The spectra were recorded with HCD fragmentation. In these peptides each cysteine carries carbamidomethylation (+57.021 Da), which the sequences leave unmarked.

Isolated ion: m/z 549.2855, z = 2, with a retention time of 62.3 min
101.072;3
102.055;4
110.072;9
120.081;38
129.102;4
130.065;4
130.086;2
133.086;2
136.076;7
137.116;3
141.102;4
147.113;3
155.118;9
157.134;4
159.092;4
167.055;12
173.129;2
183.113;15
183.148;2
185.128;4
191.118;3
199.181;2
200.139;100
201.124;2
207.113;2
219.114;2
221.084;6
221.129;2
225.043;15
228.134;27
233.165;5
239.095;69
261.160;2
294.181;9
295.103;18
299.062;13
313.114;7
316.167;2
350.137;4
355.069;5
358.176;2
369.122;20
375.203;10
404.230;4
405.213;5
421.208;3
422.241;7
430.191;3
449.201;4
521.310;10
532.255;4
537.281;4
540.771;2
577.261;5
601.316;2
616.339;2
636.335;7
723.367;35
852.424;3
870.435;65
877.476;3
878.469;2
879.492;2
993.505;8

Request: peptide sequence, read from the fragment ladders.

Precursor m/z 549.2855, charge 2+, neutral mass 1096.556 Da.

y ladder, read from the C-terminal end, beginning with water plus a proton (19.018):
y1 147.113: +128.095 = K
y2 294.181: +147.068 = F
y3 422.241: +128.060 = Q
y4 521.310: +99.069 = V
y5 636.335: +115.025 = D
y6 723.367: +87.032 = S
y7 870.435: +147.068 = F
MH+ - last y ion: 227.13 = perhaps A + R, or L/I + N, or Q + V (order unknown)

Series: b; read from: N-terminus; start: a proton (1.007):
b2 228.134: +227.127 = perhaps A + R, or L/I + N, or Q + V (order unknown)
b3 375.203: +147.069 = F
b5 577.261: +202.058 = perhaps A + M, or D + S (order unknown)

From these steps alone: [227.127]FSDVQFK.

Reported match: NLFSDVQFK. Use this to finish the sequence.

NL weighs 227.127, for the gap of 227.127.
The peptide's calculated mass is 1096.555 Da.

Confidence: 99%
Peak annotations: 101.072 is imm Q, 120.081 is imm F, 129.102 is y1-H2O, 130.086 is y1-NH3, 147.113 is y1, 200.139 is a2, 228.134 is b2, 261.160 is y4++, 294.181 is y2, 350.137 is int(FSD), 358.176 is b3-NH3, 375.203 is b3, 404.230 is y3-H2O, 405.213 is y3-NH3, 422.241 is y3, 430.191 is int(SDVQ), 449.201 is int(FSDV), 521.310 is y4, 540.771 is prec-NH3++, 577.261 is b5, 636.335 is y5, 723.367 is y6, 852.424 is y7-H2O, 870.435 is y7